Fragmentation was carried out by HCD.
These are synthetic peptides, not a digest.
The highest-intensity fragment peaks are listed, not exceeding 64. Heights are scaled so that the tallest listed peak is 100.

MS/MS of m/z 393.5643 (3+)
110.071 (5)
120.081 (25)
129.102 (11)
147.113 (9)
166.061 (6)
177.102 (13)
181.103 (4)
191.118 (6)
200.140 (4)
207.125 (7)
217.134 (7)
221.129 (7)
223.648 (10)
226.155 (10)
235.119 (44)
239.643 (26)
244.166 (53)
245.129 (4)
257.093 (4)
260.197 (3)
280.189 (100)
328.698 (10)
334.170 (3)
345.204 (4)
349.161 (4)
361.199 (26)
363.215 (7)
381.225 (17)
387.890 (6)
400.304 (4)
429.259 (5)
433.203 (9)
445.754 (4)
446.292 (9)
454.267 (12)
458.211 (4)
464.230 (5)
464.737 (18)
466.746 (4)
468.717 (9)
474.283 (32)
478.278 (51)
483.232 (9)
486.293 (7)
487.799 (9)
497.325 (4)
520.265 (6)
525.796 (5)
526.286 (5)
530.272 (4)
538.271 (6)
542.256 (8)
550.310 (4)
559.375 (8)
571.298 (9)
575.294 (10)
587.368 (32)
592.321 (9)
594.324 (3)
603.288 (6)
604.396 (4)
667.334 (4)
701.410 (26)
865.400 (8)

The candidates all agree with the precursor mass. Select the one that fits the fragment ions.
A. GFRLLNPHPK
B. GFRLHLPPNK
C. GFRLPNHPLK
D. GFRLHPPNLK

The peptide is GFRLLNPHPK (A).

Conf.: near certain, 99%
Interpreted peaks: y1 147.11, y2 244.17, y3 381.23, y3^2 191.12, y4 478.28, y4^2 239.64, y5 592.32, y8^2 487.80, b3 361.20, b3^2 181.10, b4 474.28, b5 587.37, b6 701.41, y1-H2O 129.10, y2-H2O 226.16, y3-H2O 363.22, y5-NH3 575.29, a2 177.10, a5 559.38, precursor-NH3^3 387.89, int PH-CO 207.13, int PH 235.12, int NPH 349.16, Imm-H 110.07, Imm-F 120.08